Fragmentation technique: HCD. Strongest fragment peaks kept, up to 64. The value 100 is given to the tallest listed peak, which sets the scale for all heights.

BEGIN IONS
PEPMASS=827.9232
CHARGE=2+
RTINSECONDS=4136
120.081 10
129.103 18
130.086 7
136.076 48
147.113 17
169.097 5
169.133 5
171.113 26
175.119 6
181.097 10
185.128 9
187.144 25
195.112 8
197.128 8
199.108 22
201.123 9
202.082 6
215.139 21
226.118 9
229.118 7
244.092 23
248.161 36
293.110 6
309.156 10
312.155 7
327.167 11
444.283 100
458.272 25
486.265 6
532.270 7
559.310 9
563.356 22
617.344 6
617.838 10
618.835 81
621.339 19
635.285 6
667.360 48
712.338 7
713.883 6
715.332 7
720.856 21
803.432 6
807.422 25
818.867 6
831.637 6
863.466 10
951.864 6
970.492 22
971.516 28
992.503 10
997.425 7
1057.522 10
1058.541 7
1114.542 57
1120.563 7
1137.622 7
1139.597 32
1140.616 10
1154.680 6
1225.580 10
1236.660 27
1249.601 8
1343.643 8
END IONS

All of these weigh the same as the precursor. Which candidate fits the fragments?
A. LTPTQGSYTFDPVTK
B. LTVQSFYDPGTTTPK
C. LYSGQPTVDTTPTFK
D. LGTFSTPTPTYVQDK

A

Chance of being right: 0.99
Annotated peaks:
y1 +K 147.113
y2 +T 248.161
y4 +PV 444.283
y5 +D 559.310
y7 +TF 807.422
y8 +Y 970.492
y9 +S 1057.522
y10 +G 1114.542
y12 +TQ 1343.643
y13++ +P 720.856
b2 +LT 215.139
y1-H2O 129.103
y1-NH3 130.086
y11-NH3 1225.580
y13-NH3++ 712.338
b2-H2O 197.128
a2 187.144
internal TP-CO 171.113
internal TP-H2O 181.097
internal TP 199.108
internal VT 201.123
internal PTQ-H2O 309.156
internal DPV 312.155
internal PTQ 327.167
Imm-F 120.081
Imm-Y 136.076